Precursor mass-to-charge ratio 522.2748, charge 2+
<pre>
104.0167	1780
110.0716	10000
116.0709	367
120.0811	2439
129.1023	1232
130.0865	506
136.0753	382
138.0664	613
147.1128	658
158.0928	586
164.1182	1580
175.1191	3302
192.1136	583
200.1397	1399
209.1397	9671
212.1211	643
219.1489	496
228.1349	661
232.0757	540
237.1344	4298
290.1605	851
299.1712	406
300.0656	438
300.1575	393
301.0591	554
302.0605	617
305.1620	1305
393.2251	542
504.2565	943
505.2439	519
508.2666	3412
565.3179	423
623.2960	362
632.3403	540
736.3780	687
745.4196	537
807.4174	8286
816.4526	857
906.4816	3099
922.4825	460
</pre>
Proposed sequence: HVAIDWFR (prob. 99%)
Mods: none
Mass error: +0.2 ppm
Cleavages seen: 6 of 7
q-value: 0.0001
Precursor neutral mass: 1042.535 Da
Peaks accounted for: immonium H at 110.0716; a2 at 209.1397; y6 at 807.4174; b2 at 237.1344; y3 at 508.2666; y1 at 175.1191; y7 at 906.4816; immonium F at 120.0811; y2-NH3 at 305.1620; b3-H2O at 290.1605; y5 at 736.3780; y1-NH3 at 158.0928; internal AID at 300.1575; y4 at 623.2960

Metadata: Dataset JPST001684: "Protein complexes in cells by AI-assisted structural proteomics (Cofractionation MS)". Species sampled: Bacillus subtilis subsp. subtilis str. 168. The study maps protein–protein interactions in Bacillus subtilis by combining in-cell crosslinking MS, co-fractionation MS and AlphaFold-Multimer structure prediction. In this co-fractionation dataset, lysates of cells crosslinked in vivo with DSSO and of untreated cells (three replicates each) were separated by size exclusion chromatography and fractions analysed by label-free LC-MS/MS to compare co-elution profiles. Sample conditions: strain: 168. Cleaved with trypsin. These spectra were measured on Q Exactive.